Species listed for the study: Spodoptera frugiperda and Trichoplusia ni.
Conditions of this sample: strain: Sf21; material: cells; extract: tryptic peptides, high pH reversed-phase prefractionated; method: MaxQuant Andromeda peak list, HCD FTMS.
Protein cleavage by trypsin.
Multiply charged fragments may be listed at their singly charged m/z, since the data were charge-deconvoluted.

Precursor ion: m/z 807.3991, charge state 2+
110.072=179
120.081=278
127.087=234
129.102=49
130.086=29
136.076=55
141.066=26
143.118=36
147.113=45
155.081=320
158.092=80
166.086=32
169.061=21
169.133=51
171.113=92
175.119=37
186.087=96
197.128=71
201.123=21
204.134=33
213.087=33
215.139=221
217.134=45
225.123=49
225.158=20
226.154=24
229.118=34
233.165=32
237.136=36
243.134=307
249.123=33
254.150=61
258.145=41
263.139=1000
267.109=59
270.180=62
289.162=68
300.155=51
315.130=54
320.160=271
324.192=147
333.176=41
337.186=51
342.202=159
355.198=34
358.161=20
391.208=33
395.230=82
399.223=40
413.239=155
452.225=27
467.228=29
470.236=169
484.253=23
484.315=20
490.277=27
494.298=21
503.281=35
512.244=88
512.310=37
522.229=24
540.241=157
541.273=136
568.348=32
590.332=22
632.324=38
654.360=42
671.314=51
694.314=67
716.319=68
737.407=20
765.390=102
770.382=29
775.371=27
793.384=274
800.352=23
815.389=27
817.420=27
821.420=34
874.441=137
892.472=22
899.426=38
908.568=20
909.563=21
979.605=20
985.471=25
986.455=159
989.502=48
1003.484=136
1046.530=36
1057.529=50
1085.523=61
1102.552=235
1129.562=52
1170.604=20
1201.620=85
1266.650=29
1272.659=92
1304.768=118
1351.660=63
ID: TSDVHPGVPVGTFGPF
Probability: 99%
Not ruled out: none
Modifications: none; Calculated mass: 1612.7886 Da; Explained intensity: 36%; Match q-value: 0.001; Specificity: one end was not made by the enzyme; Residues the ladder does not order: T1-H5, P6-G7, P9-V10
Fragment annotation: 166.086 (y1) | 263.139 (y2) | 320.160 (y3) | 467.228 (y4) | 821.420 (y8) | 540.241 (b5) | 694.314 (b7) | 793.384 (b8) | 989.502 (b10) | 1046.530 (b11) | 1351.660 (b14) | 522.229 (b5-H2O) | 775.371 (b8-H2O) | 1129.562 (b12-H2O) | 512.244 (a5) | 765.390 (a8) | 254.150 (int. PGV) | 258.145 (int. VGT) | 355.198 (int. PVGT) | 391.208 (int. VHPG) | 110.072 (immonium H) | 120.081 (immonium F)